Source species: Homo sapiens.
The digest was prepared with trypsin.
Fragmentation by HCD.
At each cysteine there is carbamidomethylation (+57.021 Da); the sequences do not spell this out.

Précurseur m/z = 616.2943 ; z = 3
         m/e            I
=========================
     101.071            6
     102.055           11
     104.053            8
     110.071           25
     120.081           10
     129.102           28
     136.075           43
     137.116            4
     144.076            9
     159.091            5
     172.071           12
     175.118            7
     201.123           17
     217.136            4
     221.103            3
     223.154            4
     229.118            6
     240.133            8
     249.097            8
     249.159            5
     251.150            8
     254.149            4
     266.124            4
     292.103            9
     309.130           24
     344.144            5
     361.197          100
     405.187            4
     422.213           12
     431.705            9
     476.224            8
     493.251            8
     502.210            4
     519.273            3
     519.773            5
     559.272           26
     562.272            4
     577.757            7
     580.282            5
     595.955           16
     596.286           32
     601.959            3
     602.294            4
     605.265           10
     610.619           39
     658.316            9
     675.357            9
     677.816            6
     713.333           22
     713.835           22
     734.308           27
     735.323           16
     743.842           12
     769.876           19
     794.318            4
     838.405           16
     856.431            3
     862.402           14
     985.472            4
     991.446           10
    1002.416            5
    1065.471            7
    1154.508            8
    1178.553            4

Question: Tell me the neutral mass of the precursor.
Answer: 1845.861 Da. Working: subtract the proton mass 1.00728 from the m/z, then multiply by 3.

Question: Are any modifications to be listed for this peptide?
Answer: Yes; carbamylation on the N-terminus.

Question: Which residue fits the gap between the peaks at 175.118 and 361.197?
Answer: The interval measures 186.079 and matches tryptophan (W), residue mass 186.079.

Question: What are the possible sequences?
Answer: (carb)-QHLASIYEKEEDWR
Estimated probability: 99%

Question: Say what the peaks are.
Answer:
- 101.071: immonium Q
- 102.055: immonium E
- 110.071: immonium H
- 136.075: immonium Y
- 144.076: a1+
- 159.091: immonium W
- 172.071: b1+
- 175.118: y1+
- 201.123: internal SI
- 223.154: internal HL-CO
- 251.150: internal HL
- 292.103: b2-NH3+
- 309.130: b2+
- 361.197: y2+
- 405.187: b3-NH3+
- 422.213: b3+
- 431.705: y6++
- 476.224: y3+
- 493.251: b4+
- 502.210: internal KEED
- 559.272: y13+++
- 562.272: b5-H2O+
- 577.757: y8++
- 580.282: b5+
- 605.265: y4+
- 610.619: precursor-NH3+++
- 675.357: b6-H2O+
- 677.816: y10++
- 713.333: y11++
- 713.835: y11++ isotope
- 734.308: y5+
- 735.323: b12-NH3++
- 743.842: b12++
- 769.876: y12++
- 838.405: y13++
- 856.431: b7+
- 862.402: y6+
- 985.472: b8+
- 991.446: y7+
- 1154.508: y8+